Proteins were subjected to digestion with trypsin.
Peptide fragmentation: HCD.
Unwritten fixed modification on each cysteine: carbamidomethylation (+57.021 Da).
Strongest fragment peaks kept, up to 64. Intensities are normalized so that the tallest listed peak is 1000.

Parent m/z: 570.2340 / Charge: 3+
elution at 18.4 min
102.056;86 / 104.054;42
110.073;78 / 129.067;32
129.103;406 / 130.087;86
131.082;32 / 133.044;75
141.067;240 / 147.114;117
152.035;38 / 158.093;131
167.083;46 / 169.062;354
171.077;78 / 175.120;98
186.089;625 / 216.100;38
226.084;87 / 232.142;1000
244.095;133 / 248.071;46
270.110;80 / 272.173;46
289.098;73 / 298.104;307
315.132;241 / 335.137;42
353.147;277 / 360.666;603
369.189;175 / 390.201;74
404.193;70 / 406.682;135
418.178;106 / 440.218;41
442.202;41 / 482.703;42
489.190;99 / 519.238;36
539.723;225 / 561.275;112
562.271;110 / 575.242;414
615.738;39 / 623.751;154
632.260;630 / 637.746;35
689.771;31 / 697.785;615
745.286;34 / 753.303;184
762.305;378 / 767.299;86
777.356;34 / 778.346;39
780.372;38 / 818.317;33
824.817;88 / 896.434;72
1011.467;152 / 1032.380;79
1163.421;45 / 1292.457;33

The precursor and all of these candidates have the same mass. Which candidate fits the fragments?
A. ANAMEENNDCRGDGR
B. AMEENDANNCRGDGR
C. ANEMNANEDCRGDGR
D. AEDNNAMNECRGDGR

ANEMNANEDCRGDGR, candidate C.

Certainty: 99%
Annotation: {"y1": 175.120, "y2": 232.142, "y4": 404.193, "y6²⁺": 360.666, "y7²⁺": 418.178, "y8²⁺": 482.703, "y9²⁺": 539.723, "y10²⁺": 575.242, "y11²⁺": 632.260, "y12²⁺": 697.785, "y13²⁺": 762.305, "b2": 186.089, "b3": 315.132, "y11-NH3²⁺": 623.751, "y13-H2O²⁺": 753.303, "b2-NH3": 169.062, "b3-NH3": 298.104, "a2": 158.093, "int(NE-CO)": 216.100, "int(NE-H2O)": 226.084, "int(NE)": 244.095, "int(DCRG)": 489.190, "imm E": 102.056, "imm M": 104.054, "imm C(cam)": 133.044}